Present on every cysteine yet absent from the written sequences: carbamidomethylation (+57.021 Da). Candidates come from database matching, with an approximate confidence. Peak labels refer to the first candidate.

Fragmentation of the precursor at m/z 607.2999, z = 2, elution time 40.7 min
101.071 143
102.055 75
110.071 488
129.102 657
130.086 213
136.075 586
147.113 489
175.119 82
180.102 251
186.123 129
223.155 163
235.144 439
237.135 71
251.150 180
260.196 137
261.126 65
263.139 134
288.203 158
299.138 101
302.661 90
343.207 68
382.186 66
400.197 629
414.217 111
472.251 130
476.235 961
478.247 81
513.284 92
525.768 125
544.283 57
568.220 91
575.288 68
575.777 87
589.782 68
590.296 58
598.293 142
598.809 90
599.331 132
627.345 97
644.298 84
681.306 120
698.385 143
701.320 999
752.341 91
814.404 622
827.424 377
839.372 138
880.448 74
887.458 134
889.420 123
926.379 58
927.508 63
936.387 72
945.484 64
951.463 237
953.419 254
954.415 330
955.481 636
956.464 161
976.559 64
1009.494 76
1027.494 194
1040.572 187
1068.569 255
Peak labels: y1+ +R at 175.119 | y3+ +AP at 343.207 | y4+ +E at 472.251 | y6+ +GD at 644.298 | y7+ +G at 701.320 | y8+ +I at 814.404 | y9+ +H at 951.463 | y9++ at 476.235 | y10++ +V at 525.768 | b2+ +YV at 263.139 | b3+ +H at 400.197 | b4+ +I at 513.284 | b3-H2O+ at 382.186 | a2+ at 235.144 | parent-H2O++ at 598.293 | int(HI-CO) at 223.155 | int(VH) at 237.135 | int(HI) at 251.150 | imm(E) at 102.055 | imm(H) at 110.071 | imm(Y) at 136.075
Top candidate: YVHIGGDEAPR, firm, 99%
Elemental formula: C53H80N16O17
Calculated monoisotopic mass: 1212.5887 Da
Precursor mass error: -2.9 ppm
Share of listed intensity explained: 48%
Measured neutral mass: 1212.585 Da
Likely interfering peptide: LREEVAEQIK, charge 2, m/z 607.84; its peaks: y1+ at 147.113 | y2+ at 260.196 | b5+ at 627.345 | b6+ at 698.385 | b7+ at 827.424 | y8+ at 945.484 | b8+ at 955.481 | b9+ at 1068.569

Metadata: The study asks how gut Bacteroides and Parabacteroides hosts adapt to persistent phage infection (crAss-like and other phages), allowing phage and host to coexist. Four phage-host pairs were serially co-cultured with phage, or without phage as controls, for 5 days in FAB medium, with 4 biological replicates each. Cell pellets and culture supernatants were collected at mid-log phase on day 5 for proteomics. Peptides were produced with trypsin as the protease. Fragmentation by HCD; spectra measured on Orbitrap Exploris 480.